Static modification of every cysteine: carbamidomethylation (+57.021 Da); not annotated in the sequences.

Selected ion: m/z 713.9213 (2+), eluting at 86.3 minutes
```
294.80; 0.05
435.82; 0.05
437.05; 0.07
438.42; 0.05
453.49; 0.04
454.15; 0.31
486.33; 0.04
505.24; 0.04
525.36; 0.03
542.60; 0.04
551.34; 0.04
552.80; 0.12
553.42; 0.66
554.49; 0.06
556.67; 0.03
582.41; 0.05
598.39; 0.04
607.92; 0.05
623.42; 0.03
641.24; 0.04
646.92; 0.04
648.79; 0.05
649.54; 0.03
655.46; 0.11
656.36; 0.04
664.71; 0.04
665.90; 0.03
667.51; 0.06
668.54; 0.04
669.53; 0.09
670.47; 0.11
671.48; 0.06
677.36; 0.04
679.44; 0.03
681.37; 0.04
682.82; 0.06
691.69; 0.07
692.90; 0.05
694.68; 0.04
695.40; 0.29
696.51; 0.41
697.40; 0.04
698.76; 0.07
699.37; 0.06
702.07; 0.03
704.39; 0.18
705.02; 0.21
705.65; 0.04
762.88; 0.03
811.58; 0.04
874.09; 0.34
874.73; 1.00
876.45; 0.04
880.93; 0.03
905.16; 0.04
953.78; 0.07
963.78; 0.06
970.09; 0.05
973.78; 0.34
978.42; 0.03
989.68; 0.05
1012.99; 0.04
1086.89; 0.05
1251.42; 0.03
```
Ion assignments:
438.42	y4
551.34	y5 +I
874.73	y8 +PIL
973.78	y9 +V
454.15	b4
553.42	b5 +V
989.68	b9
525.36	a5
705.02	prec-H2O^2+
554.49	b5 isotope
Proposed sequence: DPQLVPILIDAAR[Label:13C(6)] (prob. 0.99)
Modifications: a heavy SILAC label on R13 | Elemental formula: C58[13C]6H109N17O19 | Theoretical neutral mass: 1425.8287 Da | Precursor error: -0.5 ppm | Intensity explained: 43% | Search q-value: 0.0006 | Protein match: Sterol-4-alpha-carboxylate 3-dehydrogenase, decarboxylating (Nsdhl, Q9R1J0) | Residues: 197-209 | Protein's organism: Mus musculus | Measured neutral mass: 1425.828 Da

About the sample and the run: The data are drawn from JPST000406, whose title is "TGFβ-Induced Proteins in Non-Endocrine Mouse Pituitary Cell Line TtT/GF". Source species: Mus musculus. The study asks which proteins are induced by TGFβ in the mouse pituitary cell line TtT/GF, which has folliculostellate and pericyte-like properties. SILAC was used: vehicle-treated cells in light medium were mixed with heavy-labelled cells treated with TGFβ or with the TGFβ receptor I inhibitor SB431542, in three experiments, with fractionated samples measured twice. Experimental condition: strain: TtT/GF; material: cultured cells; silac mix: vehicle (light) and SB431542 TGFβ receptor I inhibitor (heavy); fraction: fraction 1. Proteins were proteolysed with trypsin. Measurements were performed with LTQ Orbitrap as the instrument. Fragments were measured at unit resolution, so match them within 0.5 m/z.